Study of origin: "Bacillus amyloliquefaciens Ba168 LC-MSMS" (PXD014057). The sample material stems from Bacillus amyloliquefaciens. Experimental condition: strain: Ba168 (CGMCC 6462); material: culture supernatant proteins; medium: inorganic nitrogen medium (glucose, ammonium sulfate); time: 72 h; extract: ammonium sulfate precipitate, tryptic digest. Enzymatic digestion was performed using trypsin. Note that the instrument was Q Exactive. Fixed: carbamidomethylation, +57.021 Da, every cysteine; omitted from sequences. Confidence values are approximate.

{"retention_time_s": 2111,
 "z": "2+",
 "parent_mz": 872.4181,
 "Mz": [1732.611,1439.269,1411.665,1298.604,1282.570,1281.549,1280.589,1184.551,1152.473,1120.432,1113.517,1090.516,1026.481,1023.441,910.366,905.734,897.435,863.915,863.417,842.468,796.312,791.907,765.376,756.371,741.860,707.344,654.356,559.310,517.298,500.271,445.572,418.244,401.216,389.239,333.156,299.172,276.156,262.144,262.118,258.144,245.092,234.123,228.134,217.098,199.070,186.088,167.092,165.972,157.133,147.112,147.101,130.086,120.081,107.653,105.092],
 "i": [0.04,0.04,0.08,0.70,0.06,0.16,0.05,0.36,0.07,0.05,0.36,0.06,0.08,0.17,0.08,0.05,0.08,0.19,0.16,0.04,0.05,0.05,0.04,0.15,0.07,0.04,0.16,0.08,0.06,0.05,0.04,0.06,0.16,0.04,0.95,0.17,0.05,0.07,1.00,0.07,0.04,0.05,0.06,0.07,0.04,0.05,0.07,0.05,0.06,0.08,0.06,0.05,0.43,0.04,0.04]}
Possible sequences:
1. FNAINASENEHQIEK	99%
Modified residues: none
Theoretical neutral mass: 1742.8224 Da
Mass error: -0.4 ppm
Bonds covered: 12 of 14
Protein: Ketol-acid reductoisomerase (NADP(+)) (ilvC, A0AAP3YD68)
Organism: Bacillus amyloliquefaciens
Measured neutral mass: 1742.822 Da
Marked peaks:
ion	m/z
immonium F	120.08
y1-NH3	130.09
y1	147.11
int(NA)	186.09
int(IN)	228.13
a2	234.12
b2-NH3	245.09
y2-H2O	258.14
b2	262.12
y2	276.16
int(NAI)	299.17
b3	333.16
y3	389.24
y4-NH3	500.27
y4	517.30
y5	654.36
y13++	741.86
precursor-H2O++	863.42
precursor-NH3++	863.92
y7	897.44
y8	1026.48
y9	1113.52
y10	1184.55
y11-H2O	1280.59
y11	1298.60
y12	1411.67